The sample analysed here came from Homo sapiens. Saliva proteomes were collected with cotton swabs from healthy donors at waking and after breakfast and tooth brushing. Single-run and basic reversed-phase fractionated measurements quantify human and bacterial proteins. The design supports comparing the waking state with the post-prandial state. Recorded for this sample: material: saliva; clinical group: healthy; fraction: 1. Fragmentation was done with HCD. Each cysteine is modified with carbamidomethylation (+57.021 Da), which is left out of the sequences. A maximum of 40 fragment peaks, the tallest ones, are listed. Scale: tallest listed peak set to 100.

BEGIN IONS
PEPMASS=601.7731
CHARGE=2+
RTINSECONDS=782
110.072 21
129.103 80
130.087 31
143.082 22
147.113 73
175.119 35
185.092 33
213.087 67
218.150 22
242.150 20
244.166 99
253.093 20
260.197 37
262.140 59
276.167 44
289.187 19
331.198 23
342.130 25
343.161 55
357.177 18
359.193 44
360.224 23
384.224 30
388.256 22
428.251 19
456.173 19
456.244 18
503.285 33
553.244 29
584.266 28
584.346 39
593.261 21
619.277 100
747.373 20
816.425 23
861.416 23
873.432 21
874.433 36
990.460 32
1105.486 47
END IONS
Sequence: PDENKPMEDK (99%)
Modifications: none
Chemical formula: C49H79N13O20S
Monoisotopic mass: 1201.5285 Da
Precursor mass error: +2.6 ppm
Intensity explained: 48%
Protein: Calpastatin (CAST, P20810)
Protein positions: 585-594
Organism: Homo sapiens
Precursor neutral mass: 1201.532 Da
Ion assignments:
- y5, 619.28
- y1-H2O, 129.10
- y1, 147.11
- b2, 213.09
- y2, 262.14
- y9, 1105.49
- a2, 185.09
- y8, 990.46
- y1-NH3, 130.09
- y9++, 553.24
- b5, 584.27
- b3, 342.13
- y7, 861.42
- precursor-NH3++, 593.26
- y6, 747.37
- b4, 456.17